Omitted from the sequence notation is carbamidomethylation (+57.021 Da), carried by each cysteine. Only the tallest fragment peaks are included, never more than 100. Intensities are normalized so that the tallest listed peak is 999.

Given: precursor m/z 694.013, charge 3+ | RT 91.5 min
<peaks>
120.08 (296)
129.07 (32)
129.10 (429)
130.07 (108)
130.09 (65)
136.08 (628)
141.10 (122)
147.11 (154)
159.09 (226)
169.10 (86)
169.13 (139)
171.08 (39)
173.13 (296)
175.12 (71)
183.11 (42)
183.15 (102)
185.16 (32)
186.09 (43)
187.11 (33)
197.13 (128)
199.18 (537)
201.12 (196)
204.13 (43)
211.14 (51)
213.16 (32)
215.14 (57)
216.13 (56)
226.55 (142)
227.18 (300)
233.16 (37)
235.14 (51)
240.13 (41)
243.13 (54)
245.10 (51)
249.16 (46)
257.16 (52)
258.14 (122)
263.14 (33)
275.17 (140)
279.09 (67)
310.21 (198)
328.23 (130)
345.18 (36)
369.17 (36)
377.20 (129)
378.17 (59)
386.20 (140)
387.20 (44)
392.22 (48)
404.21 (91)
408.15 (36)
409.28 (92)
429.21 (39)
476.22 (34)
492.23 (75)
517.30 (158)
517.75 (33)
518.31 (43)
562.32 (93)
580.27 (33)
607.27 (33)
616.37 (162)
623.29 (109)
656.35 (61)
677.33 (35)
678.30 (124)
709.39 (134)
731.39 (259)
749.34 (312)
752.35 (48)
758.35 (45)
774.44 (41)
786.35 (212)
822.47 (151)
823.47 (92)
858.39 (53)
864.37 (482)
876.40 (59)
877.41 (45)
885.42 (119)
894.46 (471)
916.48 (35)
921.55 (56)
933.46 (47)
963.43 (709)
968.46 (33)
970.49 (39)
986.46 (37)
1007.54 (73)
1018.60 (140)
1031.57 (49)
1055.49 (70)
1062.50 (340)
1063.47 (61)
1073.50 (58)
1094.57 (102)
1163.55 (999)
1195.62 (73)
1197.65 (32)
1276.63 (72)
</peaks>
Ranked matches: {"SKEMFYVTSIYDVLEQK": "99%"}
Calculated monoisotopic mass: 2079.0234 Da; Share of listed intensity explained: 33%; Bonds covered: 15 of 16; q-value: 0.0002; Source protein: Diguanylate cyclase (GGDEF) domain-containing protein (Ferpe_0872, H9UBU3); Residues the ladder does not order: S1-K2
Fragment matches: 120.08 -> immonium F; 129.10 -> y1-H2O; 130.09 -> y1-NH3; 136.08 -> immonium Y; 147.11 -> y1; 216.13 -> b2; 257.16 -> y2-H2O; 258.14 -> y2-NH3; 275.17 -> y2; 345.18 -> b3; 378.17 -> internal YDV; 386.20 -> y3-H2O; 404.21 -> y3; 476.22 -> b4; 517.30 -> y4; 616.37 -> y5; 623.29 -> b5; 731.39 -> y6; 786.35 -> b6; 885.42 -> b7; 894.46 -> y7; 968.46 -> b8-H2O; 986.46 -> b8; 1007.54 -> y8; 1055.49 -> b9-H2O; 1073.50 -> b9; 1094.57 -> y9; 1195.62 -> y10

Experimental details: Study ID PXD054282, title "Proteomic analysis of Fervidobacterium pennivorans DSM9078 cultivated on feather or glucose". This sample is of Fervidobacterium pennivorans DSM 9078 origin. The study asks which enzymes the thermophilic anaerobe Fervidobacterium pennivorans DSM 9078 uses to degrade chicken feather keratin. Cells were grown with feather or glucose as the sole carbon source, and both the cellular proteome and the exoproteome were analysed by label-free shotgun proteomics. Conditions of this sample: strain: DSM 9078; genome: CP003260. Proteolytic enzyme: trypsin. Instrument: Orbitrap Exploris 480.